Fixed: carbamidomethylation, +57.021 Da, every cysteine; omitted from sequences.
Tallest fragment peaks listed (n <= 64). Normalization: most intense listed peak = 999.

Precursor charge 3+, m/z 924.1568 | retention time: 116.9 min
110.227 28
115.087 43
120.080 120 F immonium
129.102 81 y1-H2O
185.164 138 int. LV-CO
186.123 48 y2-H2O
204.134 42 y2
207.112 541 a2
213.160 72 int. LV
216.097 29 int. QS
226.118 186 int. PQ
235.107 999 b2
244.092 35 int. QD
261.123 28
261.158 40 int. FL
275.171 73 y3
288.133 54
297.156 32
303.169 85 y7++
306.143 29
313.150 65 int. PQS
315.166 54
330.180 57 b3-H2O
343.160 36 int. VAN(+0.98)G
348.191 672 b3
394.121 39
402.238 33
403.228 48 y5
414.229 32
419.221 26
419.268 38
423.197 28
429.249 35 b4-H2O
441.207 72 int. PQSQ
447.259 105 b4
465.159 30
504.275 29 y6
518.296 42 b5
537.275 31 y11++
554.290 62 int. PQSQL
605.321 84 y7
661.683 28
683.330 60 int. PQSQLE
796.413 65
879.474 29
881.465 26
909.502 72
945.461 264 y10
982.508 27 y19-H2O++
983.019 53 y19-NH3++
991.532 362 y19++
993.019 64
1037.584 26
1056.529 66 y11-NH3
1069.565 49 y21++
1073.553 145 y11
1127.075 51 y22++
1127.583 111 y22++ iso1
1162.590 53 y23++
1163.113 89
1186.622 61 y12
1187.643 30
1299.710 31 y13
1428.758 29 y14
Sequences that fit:
1. SFLVAN(+0.98)GVPQSQLELIKPQDTTGAAGK, 0.98
Theoretical neutral mass: 2769.4549 Da | Precursor error: -2.3 ppm | Intensity explained: 85% | Cleavages seen: 16 of 26 | Neutral mass: 2769.449 Da | Stretches of unproven order: S1-F2, G7-V8, P9-L13, P18-D20, G23-A24, G26-K27

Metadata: The sample was digested using trypsin. MS instrument: Q Exactive | fragmentation: HCD.